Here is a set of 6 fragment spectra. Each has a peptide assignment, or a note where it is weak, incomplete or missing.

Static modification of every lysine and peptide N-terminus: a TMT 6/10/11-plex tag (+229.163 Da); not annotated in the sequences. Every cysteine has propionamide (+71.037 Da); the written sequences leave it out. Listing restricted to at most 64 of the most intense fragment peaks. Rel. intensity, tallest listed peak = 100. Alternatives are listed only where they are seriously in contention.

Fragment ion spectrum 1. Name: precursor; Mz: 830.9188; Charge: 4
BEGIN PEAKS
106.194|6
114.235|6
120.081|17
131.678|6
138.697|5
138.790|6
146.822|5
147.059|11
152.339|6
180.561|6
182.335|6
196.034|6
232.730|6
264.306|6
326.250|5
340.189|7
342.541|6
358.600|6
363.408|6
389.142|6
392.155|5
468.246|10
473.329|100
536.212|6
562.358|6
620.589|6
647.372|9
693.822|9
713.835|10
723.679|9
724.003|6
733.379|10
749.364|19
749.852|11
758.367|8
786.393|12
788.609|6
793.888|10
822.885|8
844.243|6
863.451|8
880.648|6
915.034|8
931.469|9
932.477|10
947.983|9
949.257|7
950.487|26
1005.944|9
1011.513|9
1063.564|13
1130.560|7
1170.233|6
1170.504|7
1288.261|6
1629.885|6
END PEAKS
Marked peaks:
* 120.081 = Imm-F
* 340.189 = internal PLE
* 468.246 = internal PLEQ
* 473.329 = y2
* 647.372 = y3
* 749.364 = b11-H2O²⁺
* 758.367 = b11²⁺
* 793.888 = b12²⁺
* 863.451 = y5
* 932.477 = y6-H2O
* 950.487 = y6
* 1063.564 = y7
Interpretation: AIHM(ox)ALDCCGIAGPLEQFISDTCPK
Estimated probability: 90%

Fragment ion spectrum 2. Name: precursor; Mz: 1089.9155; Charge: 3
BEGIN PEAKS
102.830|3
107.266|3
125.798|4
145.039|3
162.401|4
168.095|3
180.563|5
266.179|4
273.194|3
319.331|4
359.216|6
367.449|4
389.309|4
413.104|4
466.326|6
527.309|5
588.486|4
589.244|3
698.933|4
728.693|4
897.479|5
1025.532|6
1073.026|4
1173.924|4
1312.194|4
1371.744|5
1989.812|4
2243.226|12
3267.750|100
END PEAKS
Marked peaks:
* 359.216 = b1
* 466.326 = y4²⁺
* 527.309 = b3
* 897.479 = b6
* 1025.532 = b7
* 2243.226 = y17
* 3267.750 = precursor
Interpretation: EPAPCVQPPTVEANAMQTGDKTPK
Estimated probability: 60%

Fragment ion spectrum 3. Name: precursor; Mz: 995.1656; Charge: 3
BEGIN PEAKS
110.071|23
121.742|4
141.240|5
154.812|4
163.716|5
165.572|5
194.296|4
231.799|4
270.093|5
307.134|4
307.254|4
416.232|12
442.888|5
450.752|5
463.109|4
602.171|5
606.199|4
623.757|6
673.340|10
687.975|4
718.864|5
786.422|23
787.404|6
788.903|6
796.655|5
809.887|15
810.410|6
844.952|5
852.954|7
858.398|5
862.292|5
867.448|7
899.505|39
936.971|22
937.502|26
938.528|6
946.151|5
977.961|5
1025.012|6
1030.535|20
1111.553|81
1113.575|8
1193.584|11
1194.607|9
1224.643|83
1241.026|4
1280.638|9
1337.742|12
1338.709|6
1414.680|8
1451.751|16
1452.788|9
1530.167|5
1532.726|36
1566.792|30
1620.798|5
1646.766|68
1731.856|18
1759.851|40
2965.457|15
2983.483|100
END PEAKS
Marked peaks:
* 110.071 = Imm-H
* 416.232 = b2
* 673.340 = b4
* 786.422 = b5
* 899.505 = b6
* 936.971 = b14²⁺
* 937.502 = y9
* 1030.535 = b7
* 1111.553 = y10
* 1224.643 = y11
* 1280.638 = b9
* 1337.742 = y12
* 1451.751 = y13
* 1532.726 = b11
* 1566.792 = y14
* 1646.766 = b12
* 1731.856 = a13
* 1759.851 = b13
* 2983.483 = precursor
Interpretation: ADQELLMYSHDNIICGITSVAFSR
Estimated probability: 99%

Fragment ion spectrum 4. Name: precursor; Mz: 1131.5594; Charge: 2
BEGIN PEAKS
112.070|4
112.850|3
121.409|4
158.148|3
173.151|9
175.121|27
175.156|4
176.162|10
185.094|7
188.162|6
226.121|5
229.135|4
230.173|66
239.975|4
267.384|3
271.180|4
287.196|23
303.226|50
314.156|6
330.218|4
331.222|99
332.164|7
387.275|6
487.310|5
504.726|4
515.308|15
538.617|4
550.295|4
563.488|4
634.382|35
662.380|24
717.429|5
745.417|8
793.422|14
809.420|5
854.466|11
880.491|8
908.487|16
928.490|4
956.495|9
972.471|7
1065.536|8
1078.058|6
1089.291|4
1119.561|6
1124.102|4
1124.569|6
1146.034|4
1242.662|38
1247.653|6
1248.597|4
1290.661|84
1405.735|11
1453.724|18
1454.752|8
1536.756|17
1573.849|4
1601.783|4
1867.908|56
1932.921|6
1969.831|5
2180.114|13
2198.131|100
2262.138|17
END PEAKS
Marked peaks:
* 175.121 = y1
* 230.173 = tag ion
* 271.180 = y2-NH3
* 303.226 = a1
* 331.222 = b1
* 332.164 = internal PSF
* 387.275 = y3
* 487.310 = a3
* 515.308 = b3
* 634.382 = a4
* 662.380 = b4
* 745.417 = b5-CH4SO
* 809.420 = b5
* 972.471 = b6
* 1065.536 = y10
* 1290.661 = y12
* 1453.724 = y13
* 1536.756 = y14-CH4SO
* 1867.908 = y17-CH4SO
* 2262.138 = precursor
Interpretation: TPSFM(ox)YPQGTSSSQMVLR
Estimated probability: 90%

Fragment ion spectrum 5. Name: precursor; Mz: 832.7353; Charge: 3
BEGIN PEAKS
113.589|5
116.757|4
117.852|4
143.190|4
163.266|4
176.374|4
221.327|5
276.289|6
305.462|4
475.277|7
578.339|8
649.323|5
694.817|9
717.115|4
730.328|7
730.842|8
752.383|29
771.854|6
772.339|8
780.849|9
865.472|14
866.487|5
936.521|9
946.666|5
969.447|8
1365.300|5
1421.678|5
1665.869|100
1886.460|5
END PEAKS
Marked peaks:
* 578.339 = y3
* 694.817 = b10²⁺
* 730.328 = b11²⁺
* 752.383 = y4
* 771.854 = b12-H2O²⁺
* 772.339 = b12-NH3²⁺
* 780.849 = b12²⁺
* 865.472 = y5
* 936.521 = y6
* 969.447 = b6
Interpretation: HLDACETM(ox)GNATAICSDK
Estimated probability: 90%

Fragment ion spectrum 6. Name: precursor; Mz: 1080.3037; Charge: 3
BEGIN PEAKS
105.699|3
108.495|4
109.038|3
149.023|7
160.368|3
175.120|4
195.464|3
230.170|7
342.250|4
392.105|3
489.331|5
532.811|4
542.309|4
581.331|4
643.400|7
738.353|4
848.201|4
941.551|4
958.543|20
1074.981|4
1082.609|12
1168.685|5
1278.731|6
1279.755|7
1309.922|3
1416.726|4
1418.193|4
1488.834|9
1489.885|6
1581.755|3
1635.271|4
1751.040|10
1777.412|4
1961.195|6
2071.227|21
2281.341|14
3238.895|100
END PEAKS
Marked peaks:
* 175.120 = y1
* 230.170 = tag ion
* 643.400 = b4
* 958.543 = b7
* 1082.609 = y10
* 1168.685 = b9
* 1278.731 = y12
* 1488.834 = y14
* 1751.040 = b13
* 1961.195 = b15
* 2071.227 = y18
* 2281.341 = y20
* 3238.895 = precursor
Interpretation: SNLVISDPIPGAKPLPVPPELAPFVGR
Estimated probability: 90%

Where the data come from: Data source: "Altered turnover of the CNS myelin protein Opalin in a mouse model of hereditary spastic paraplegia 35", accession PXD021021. The sample was obtained from Mus musculus. Myelin purified from brain by sucrose gradient; acetone precipitation, DTT reduction, acrylamide alkylation, trypsin digestion, TMTsixplex labelling, OFFGEL fractionation (12 fractions), StageTip desalting; Easy-nLC C18 60 min gradient, Orbitrap Velos HCD top10. Cleavage enzyme: trypsin. For these measurements the instrument was LTQ Orbitrap Velos. The software merged each recognised isotope cluster into one peak at charge 1.